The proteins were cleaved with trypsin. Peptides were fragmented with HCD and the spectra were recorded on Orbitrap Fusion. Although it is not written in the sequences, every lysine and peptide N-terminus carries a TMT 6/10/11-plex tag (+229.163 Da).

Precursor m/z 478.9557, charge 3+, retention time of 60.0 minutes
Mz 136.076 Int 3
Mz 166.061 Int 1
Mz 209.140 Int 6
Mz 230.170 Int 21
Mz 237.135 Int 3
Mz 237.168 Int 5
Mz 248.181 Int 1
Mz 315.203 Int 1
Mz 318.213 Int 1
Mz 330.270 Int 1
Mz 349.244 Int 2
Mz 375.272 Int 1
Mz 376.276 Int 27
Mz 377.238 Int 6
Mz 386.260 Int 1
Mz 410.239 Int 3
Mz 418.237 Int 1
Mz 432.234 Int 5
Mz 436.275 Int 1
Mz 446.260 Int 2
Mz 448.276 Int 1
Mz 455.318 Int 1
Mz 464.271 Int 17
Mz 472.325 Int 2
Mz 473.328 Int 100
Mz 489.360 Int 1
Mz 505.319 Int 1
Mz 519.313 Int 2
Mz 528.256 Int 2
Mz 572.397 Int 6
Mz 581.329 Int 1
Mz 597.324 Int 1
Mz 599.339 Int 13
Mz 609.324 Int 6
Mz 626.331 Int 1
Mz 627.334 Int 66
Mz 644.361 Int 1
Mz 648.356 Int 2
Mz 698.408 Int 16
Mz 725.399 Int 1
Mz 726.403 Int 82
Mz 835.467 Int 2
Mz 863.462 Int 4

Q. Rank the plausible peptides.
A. {"FSYVHVPK": "99%"}

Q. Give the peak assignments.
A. 376.276 (y1); 473.328 (y2); 237.168 (y2 2+); 572.397 (y3); 377.238 (b1); 464.271 (b2); 627.334 (b3); 726.403 (b4); 863.462 (b5); 432.234 (b5 2+); 455.318 (y2-H2O); 446.260 (b2-H2O); 609.324 (b3-H2O); 349.244 (a1); 436.275 (a2); 599.339 (a3); 698.408 (a4); 835.467 (a5); 209.140 (int. VH-CO); 237.135 (int. VH); 136.076 (imm. Y); 230.170 (tag ion)

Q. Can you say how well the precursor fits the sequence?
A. The calculated value is m/z 478.9552, and the resulting error is +1.1 ppm.

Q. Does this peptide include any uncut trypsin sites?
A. None.

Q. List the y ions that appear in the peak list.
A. y1, y2 and y3.

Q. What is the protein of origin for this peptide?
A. GH21972p (B0BNN6), residues 285 to 292 (other genes whose proteins hold it: 1).